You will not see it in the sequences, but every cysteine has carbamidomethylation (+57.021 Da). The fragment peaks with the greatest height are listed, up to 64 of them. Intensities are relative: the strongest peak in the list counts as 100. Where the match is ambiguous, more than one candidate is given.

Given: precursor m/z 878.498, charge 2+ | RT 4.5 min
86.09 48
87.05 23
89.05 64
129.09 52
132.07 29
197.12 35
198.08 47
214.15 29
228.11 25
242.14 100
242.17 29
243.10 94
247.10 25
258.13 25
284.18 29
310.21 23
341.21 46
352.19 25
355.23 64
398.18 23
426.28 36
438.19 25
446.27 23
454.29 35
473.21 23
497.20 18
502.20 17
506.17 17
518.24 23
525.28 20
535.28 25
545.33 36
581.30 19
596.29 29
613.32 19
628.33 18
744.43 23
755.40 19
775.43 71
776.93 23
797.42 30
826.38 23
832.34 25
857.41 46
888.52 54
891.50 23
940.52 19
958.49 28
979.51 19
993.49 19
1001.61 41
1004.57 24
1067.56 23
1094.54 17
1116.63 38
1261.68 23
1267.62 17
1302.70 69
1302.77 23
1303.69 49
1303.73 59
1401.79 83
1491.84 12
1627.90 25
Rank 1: AGILVWDLITEVNGKK
Match confidence: 0.99
Elemental formula: C81H134N20O23
Matched intensity: 25%
Bond coverage: 8 of 15
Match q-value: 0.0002
Order not shown by the fragments: A1-L4, T10-E11, N13-K16
Identified fragments: imm. L/I 86.09, b4 355.23, y4 446.27, y5 545.33, b7 755.40, y7 775.43, y8 888.52, y9 1001.61, y10 1116.63, y11 1302.70, y12 1401.79

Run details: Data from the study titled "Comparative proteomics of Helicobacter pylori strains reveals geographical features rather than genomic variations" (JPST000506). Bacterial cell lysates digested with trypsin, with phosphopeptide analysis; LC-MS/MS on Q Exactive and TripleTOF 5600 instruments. Recorded for this sample: organism: Helicobacter pylori. Digested with trypsin.